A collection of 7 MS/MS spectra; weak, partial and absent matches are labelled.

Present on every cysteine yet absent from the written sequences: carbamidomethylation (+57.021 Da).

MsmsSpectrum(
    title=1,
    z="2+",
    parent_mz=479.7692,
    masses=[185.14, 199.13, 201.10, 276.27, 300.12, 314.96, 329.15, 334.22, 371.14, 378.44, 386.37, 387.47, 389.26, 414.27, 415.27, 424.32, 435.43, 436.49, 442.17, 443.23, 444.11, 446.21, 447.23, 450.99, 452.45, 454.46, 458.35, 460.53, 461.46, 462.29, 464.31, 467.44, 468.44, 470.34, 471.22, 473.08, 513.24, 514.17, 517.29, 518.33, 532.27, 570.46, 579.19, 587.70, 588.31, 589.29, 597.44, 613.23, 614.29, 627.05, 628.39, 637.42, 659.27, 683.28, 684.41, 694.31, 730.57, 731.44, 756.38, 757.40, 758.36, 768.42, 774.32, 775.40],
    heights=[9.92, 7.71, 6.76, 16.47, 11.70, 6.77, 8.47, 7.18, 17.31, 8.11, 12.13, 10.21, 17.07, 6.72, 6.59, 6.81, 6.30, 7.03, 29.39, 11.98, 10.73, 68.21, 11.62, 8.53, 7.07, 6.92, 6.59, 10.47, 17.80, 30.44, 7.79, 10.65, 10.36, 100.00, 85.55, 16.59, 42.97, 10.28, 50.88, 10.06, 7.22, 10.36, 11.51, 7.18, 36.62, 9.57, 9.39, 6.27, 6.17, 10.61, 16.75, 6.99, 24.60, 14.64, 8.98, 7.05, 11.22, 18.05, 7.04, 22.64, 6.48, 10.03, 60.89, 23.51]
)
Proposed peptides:
* (ac)-AASVAALSAR	50%
Fragment ions: 470.34 p-H2O++, 446.21 y4, 774.32 y8, 517.29 y5, 513.24 b6, 588.31 y6, 442.17 b5, 775.40 y8 M+1, 757.40 y8-NH3, 371.14 b4, 443.23 b5 M+1, 447.23 y4 M+1, 514.17 b6 M+1, 518.33 y5 M+1, 185.14 b2, 589.29 y6 M+1, 424.32 b5-H2O, 758.36 y8-NH3 M+1

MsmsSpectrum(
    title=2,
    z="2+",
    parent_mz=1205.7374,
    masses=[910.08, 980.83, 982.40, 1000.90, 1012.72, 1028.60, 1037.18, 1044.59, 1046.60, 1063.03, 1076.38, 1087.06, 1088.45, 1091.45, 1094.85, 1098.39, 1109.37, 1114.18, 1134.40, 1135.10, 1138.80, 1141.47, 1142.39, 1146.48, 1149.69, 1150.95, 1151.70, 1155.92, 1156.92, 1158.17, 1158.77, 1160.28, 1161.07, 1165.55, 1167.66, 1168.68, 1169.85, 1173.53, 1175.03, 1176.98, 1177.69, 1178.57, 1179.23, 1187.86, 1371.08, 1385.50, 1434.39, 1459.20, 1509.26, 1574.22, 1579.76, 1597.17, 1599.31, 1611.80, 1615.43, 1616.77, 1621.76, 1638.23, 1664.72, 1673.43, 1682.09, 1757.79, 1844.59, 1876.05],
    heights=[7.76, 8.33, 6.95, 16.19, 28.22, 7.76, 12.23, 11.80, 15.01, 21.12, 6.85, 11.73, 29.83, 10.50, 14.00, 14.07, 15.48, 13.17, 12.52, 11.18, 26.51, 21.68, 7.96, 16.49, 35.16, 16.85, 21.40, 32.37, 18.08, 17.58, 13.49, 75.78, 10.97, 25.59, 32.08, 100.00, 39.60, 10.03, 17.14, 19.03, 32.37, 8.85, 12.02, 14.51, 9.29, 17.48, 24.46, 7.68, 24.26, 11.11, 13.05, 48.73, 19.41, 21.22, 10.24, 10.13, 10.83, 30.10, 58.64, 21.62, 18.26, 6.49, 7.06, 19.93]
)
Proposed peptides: no confident match

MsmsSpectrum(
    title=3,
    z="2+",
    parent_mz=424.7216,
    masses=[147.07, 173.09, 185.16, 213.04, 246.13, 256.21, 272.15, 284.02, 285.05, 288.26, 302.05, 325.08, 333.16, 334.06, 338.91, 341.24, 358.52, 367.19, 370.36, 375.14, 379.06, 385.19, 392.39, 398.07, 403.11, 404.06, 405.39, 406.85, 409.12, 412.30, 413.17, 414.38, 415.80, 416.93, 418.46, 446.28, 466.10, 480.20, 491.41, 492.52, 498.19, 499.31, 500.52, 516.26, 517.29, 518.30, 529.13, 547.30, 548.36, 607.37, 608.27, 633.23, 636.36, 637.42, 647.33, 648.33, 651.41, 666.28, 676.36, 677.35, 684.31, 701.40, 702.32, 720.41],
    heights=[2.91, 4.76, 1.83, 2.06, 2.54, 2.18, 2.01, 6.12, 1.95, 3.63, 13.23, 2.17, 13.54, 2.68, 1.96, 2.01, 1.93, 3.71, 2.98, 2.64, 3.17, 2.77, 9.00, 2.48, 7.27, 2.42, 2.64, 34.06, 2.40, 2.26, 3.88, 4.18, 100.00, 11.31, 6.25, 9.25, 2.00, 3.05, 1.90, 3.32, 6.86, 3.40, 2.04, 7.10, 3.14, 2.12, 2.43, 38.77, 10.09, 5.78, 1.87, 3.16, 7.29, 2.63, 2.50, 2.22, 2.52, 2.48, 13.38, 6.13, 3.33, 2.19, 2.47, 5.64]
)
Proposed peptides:
* DGETISVK	99%
Fragment ions: 415.80 p-H2O++, 547.30 y5, 333.16 y3, 676.36 y6, 302.05 b3, 548.36 y5 M+1, 446.28 y4, 403.11 b4, 516.26 b5, 498.19 b5-H2O, 677.35 y6 M+1, 284.02 b3-H2O, 173.09 b2, 684.31 b7-H2O, 517.29 b5 M+1, 147.07 y1, 385.19 b4-H2O, 246.13 y2, 702.32 b7, 404.06 b4 M+1

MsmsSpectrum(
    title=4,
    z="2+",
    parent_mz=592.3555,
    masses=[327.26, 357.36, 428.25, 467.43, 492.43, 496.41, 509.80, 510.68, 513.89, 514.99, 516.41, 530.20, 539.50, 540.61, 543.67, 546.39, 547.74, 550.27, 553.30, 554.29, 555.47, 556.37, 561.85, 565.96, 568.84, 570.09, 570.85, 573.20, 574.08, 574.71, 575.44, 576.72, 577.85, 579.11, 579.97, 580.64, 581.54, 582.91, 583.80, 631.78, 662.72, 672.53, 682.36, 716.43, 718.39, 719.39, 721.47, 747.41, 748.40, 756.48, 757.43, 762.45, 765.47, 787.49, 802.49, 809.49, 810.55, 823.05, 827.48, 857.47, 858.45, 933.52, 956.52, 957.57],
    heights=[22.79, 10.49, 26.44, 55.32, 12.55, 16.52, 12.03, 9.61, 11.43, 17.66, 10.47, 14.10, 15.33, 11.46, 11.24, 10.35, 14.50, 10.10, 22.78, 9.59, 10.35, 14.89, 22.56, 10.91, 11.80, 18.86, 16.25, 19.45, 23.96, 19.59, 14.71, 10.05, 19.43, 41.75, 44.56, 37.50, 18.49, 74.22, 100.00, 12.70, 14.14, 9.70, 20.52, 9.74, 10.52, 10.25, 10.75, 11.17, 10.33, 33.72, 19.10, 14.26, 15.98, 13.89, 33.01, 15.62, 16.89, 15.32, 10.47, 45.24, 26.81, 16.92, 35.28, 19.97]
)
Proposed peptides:
* NLVTGALSAPLK	80%
Fragment ions: 583.80 p-H2O++, 857.47 y9, 956.52 y10, 756.48 y8, 858.45 y9 M+1, 428.25 b4 or y4, 327.26 b3, 682.36 y7-NH3, 957.57 y10 M+1, 757.43 y8 M+1, 556.37 b6, 357.36 y3, 827.48 b9

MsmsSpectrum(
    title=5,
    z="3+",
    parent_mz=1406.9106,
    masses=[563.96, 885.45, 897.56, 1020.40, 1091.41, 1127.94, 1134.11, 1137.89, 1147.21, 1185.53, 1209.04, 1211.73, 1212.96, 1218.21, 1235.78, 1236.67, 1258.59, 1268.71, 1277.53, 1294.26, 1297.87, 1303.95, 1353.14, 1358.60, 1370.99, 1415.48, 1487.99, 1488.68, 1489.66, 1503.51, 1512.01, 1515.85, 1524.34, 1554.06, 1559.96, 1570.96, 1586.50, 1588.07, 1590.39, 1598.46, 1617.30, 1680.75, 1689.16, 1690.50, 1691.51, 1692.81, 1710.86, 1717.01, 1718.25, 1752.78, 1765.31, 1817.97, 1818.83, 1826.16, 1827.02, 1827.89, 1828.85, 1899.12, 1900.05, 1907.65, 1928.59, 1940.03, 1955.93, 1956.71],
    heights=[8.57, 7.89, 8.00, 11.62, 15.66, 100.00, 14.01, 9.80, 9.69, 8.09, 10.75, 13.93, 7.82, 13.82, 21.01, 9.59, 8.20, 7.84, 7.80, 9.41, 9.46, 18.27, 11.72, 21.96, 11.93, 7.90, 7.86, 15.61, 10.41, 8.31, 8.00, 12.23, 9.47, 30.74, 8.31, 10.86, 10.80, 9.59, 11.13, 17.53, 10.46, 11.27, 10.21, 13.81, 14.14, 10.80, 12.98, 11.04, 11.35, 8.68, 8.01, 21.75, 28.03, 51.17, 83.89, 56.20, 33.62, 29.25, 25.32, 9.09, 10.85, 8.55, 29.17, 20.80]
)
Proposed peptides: no peptide assigned

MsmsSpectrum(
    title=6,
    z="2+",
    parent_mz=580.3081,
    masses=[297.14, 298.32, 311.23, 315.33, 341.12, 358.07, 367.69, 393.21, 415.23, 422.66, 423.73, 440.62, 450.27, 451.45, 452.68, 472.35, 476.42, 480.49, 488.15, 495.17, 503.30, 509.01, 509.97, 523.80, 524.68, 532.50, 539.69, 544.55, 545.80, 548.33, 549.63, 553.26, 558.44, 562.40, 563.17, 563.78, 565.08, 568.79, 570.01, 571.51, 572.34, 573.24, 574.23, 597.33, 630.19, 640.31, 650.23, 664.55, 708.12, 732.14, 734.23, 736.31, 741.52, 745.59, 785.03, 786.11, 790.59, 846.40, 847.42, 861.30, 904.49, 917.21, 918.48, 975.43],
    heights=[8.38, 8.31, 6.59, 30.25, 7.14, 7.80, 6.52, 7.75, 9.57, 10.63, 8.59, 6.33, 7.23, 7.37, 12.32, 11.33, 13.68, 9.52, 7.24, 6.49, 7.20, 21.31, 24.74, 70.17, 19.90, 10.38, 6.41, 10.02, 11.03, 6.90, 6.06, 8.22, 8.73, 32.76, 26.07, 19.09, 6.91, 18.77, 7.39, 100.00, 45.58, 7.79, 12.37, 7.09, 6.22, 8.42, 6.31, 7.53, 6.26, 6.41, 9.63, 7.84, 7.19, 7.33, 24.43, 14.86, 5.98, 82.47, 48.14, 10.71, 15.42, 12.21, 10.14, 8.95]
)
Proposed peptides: unknown

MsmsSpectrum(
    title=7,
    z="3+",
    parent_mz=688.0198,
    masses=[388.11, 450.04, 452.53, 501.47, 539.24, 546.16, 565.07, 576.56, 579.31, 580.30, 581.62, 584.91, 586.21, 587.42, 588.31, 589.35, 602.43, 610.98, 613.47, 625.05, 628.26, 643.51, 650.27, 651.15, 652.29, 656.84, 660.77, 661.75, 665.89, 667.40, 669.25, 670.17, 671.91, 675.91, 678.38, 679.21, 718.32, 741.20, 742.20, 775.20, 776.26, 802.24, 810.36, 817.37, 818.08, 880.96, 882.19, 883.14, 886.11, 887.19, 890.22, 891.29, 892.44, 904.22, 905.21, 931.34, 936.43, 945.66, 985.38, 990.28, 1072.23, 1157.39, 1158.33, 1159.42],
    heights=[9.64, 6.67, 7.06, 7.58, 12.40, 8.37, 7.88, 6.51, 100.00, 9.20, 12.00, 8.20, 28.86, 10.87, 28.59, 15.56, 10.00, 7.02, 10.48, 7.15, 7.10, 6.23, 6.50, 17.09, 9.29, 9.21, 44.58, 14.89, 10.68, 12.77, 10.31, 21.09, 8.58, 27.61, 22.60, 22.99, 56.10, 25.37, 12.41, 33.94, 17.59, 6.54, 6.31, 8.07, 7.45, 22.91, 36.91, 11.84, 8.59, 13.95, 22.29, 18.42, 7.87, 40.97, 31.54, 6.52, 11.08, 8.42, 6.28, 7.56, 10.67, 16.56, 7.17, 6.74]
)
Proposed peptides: no reliable match

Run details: Organism: Ceratopteris richardii. Proteins were proteolysed with trypsin. The instrument used was Orbitrap Fusion. Fragment m/z values are accurate only to about 0.5.